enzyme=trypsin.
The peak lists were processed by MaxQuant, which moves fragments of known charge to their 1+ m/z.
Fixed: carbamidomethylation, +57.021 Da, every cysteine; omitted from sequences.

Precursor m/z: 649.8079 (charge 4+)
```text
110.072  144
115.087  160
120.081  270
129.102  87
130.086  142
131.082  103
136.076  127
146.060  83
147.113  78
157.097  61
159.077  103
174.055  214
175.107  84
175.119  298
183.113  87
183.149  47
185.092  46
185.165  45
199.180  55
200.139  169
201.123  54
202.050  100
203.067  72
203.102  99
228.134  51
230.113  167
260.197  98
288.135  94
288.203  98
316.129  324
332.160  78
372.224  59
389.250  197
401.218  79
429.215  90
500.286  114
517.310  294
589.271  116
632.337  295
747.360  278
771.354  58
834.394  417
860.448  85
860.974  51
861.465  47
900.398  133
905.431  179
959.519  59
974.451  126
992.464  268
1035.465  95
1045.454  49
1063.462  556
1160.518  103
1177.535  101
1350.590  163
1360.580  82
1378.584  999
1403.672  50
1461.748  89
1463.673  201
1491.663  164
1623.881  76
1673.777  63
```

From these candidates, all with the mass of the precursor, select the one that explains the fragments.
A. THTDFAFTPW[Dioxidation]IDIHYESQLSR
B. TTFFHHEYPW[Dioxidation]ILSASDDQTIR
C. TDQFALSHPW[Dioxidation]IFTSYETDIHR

Which one? B, TTFFHHEYPW[Dioxidation]ILSASDDQTIR.

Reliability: highly likely, 90%
Explained peaks:
immonium H	110.072
immonium F	120.081
int. SA-CO	131.082
immonium Y	136.076
int. SA	159.077
a2	175.107
y1	175.119
int. LS-H2O	183.113
b2-H2O	185.092
int. LS	201.123
int. SD	203.067
b2	203.102
int. QT	230.113
int. PW[Dioxidation]-CO	288.135
y2	288.203
int. PW[Dioxidation]	316.129
b3-H2O	332.160
y3-NH3	372.224
y3	389.250
int. PW[Dioxidation]I	429.215
y4-NH3	500.286
y4	517.310
y5	632.337
y6	747.360
b6	771.354
y7	834.394
b7	900.398
y8	905.431
y9-H2O	974.451
y9	992.464
a8	1035.465
b8-H2O	1045.454
b8	1063.462
b9	1160.518
a10	1350.590
b10-H2O	1360.580
b10	1378.584
a11	1463.673
b11	1491.663
b13-H2O	1673.777